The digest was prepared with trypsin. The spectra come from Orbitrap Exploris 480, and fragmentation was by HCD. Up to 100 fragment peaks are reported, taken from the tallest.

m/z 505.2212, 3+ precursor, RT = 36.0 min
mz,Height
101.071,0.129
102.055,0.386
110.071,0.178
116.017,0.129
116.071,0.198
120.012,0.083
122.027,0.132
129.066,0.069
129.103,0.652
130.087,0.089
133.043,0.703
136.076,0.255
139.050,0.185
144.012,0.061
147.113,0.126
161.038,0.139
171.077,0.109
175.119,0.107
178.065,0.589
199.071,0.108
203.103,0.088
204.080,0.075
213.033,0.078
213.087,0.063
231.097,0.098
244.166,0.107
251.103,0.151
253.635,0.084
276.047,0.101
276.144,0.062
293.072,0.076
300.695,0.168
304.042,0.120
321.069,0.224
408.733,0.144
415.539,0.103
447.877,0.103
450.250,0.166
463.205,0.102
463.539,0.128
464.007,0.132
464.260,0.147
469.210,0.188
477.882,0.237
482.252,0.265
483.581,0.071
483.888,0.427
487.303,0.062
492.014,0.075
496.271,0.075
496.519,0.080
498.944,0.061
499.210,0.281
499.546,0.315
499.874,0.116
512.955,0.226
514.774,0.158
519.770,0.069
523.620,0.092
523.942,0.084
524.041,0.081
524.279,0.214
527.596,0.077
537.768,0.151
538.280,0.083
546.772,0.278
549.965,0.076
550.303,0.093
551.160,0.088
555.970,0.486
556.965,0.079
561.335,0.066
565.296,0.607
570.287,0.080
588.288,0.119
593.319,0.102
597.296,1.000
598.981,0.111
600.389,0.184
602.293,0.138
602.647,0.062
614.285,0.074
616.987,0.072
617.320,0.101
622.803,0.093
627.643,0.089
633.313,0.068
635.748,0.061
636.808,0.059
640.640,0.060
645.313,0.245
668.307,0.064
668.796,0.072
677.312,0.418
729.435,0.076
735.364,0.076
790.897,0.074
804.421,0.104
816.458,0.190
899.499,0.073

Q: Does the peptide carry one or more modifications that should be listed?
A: Yes. Mods: carbamidomethylation on C1, carbamidomethylation on C2 and oxidation on M5.

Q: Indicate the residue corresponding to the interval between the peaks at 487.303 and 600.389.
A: A difference of 113.086 is observed; it matches leucine or isoleucine (L/I), residue mass 113.084.

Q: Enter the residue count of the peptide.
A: 12 residues long.

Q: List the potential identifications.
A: C[Carbamidomethyl]C[Carbamidomethyl]TEM[Oxidation]SELRSPK
Match confidence: 99%

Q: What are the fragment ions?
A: 102.06 immonium E, 129.10 y1-18, 130.09 y1-17, 133.04 a1, 147.11 y1, 244.17 y2, 293.07 a2, 300.70 y5^2, 321.07 b2, 408.73 y7^2, 450.25 y8-64^2, 482.25 y8^2, 483.89 prec-64^3, 487.30 y4, 499.55 prec-17^3, 514.77 y9-64^2, 537.77 y9-18^2, 546.77 y9^2, 551.16 b4, 565.30 y10-64^2, 588.29 y10-18^2, 597.30 y10^2, 600.39 y5, 635.75 b10^2, 645.31 y11-64^2, 668.31 y11-18^2, 668.80 y11-17^2, 677.31 y11^2, 816.46 y7, 899.50 y8-64

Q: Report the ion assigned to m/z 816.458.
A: The signal at m/z 816.458 is annotated y7: the last 7 residues (SELRSPK), charge 1+.

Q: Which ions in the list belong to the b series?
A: b2, b4 and b10.

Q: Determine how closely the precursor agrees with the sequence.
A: Calc. m/z 505.2196, error +3.1 ppm.